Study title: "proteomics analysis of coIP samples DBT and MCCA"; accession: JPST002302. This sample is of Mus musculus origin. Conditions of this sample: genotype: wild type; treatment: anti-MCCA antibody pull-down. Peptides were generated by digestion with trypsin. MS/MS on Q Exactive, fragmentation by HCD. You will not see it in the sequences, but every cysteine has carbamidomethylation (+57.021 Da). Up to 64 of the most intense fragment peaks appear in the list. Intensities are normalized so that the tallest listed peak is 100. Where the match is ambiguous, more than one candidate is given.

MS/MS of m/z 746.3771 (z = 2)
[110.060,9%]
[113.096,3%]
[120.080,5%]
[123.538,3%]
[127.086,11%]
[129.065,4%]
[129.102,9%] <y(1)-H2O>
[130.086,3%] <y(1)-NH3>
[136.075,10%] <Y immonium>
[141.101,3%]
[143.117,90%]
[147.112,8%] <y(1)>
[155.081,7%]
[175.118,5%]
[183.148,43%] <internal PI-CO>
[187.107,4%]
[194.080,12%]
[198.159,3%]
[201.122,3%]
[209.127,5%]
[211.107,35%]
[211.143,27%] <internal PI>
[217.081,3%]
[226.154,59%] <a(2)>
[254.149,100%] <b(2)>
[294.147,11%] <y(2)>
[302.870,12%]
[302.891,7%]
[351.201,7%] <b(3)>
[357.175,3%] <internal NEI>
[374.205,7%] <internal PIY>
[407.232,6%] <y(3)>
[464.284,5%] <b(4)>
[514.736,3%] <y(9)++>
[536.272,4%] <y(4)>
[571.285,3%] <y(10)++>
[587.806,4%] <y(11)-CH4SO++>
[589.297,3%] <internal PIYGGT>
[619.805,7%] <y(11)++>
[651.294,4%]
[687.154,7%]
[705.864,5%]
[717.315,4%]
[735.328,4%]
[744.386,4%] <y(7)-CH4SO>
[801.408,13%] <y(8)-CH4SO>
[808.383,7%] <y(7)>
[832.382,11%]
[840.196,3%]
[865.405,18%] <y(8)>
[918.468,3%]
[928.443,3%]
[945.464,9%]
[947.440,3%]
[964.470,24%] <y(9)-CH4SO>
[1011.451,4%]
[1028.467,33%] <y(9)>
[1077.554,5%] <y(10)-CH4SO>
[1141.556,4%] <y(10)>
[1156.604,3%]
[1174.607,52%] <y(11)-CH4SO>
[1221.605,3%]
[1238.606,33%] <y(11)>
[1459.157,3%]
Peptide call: (+26.02)-VQPIYGGTNEIM(+15.99)K
Certainty: high
Mods: an acetaldehyde adduct on the N-terminus and oxidation on M12
Calculated mass: 1490.7439 Da
Cleavages seen: 9 of 12
Protein: Long-chain specific acyl-CoA dehydrogenase, mitochondrial (Acadl, P51174)
Protein positions: 407-419
Species: Mus musculus